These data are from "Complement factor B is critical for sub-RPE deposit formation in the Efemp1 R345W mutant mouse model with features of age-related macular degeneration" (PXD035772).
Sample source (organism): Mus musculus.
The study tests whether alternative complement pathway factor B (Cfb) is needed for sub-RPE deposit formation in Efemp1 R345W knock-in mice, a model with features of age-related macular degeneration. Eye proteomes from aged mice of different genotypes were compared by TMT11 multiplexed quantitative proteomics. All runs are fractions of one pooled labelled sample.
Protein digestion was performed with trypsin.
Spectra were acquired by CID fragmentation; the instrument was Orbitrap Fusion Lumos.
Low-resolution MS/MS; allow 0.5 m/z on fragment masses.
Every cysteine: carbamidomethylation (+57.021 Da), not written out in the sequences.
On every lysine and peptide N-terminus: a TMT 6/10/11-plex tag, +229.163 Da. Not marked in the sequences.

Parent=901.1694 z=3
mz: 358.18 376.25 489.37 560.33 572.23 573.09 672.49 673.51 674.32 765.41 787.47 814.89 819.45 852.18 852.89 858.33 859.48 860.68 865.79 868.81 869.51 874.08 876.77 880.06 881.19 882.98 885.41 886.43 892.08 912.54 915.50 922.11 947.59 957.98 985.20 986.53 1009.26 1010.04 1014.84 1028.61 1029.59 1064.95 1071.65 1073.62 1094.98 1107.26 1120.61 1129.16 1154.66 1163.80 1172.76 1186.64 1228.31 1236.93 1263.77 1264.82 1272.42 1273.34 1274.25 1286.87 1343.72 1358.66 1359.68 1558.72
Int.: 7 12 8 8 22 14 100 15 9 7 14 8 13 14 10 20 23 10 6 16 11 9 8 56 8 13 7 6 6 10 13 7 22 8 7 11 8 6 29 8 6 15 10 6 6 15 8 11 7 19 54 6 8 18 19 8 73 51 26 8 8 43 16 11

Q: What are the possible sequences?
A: QSQTLQASVADAEQRGELALK
Match confidence: 99%

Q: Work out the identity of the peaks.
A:
* 672.49 = y10(2+)
* 1272.42 = y9
* 1172.76 = y20(2+) or b9
* 1273.34 = y9+i
* 1358.66 = b11
* 1014.84 = y17(2+) or b17(2+)
* 859.48 = y6
* 858.33 = y14(2+)
* 1163.80 = b20(2+) or y20-H2O(2+)
* 1359.68 = b11+i
* 1107.26 = b19(2+)
* 1064.95 = y18(2+)
* 787.47 = b5
* 915.50 = b6
* 376.25 = y1
* 1129.16 = y19(2+)
* 986.53 = b7
* 1558.72 = b13
* 1071.65 = b18(2+)
* 860.68 = y6+i
* 814.89 = y13(2+)
* 560.33 = y3
* 957.98 = y16(2+)
* 489.37 = y2
* 1343.72 = y10
* 922.11 = b15(2+)
* 765.41 = y12(2+)
* 358.18 = b1
* 1073.62 = b8

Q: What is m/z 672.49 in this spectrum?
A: The identity of the m/z 672.49 peak is y10(2+): the last 10 residues (AEQRGELALK), charge 2+.

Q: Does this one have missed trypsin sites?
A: 1, C-terminal to R15.